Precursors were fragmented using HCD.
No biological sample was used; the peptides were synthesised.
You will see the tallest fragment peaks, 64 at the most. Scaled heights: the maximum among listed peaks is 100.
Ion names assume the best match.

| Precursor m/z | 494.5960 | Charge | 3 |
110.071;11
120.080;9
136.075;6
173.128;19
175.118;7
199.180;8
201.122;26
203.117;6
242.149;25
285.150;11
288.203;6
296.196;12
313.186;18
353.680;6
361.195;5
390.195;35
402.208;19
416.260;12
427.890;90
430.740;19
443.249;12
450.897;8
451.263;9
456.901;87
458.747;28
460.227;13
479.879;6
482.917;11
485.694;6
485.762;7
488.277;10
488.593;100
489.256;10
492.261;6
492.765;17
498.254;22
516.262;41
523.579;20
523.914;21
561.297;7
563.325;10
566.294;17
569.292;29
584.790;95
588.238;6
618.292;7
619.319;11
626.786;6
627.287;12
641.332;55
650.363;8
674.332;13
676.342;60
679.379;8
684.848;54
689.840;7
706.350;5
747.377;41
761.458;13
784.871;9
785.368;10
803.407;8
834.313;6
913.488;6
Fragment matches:
- 175.12: y1+
- 361.20: y2+
- 498.25: y3+
- 569.29: y4+
- 285.15: y4++
- 706.35: y5+
- 353.68: y5++
- 803.41: y6+
- 402.21: y6++
- 458.75: y7++
- 516.26: y8++
- 584.79: y9++
- 390.20: y9+++
- 641.33: y10++
- 427.89: y10+++
- 684.85: y11++
- 456.90: y11+++
- 201.12: b2+
- 451.26: b4+
- 566.29: b5+
- 679.38: b6+
- 913.49: b8+
- 492.77: b9++
- 561.30: b10++
- 676.34: y11-NH3++
- 296.20: b3-H2O+
- 173.13: a2+
- 488.59: precursor-H2O+++
- 110.07: imm H
Best candidate: LSLHDLPHAHWR
Reliability: very strong
Elemental formula: C68H100N22O16; Share of listed intensity explained: 69%; Neutral mass: 1480.766 Da; Order taken from the database: none
Another precursor seems to contribute: EHFSSMDSFQLR (3+), giving y2+ 288.20, y3+ 416.26, y4+ 563.33, b5+ 588.24, y5+ 650.36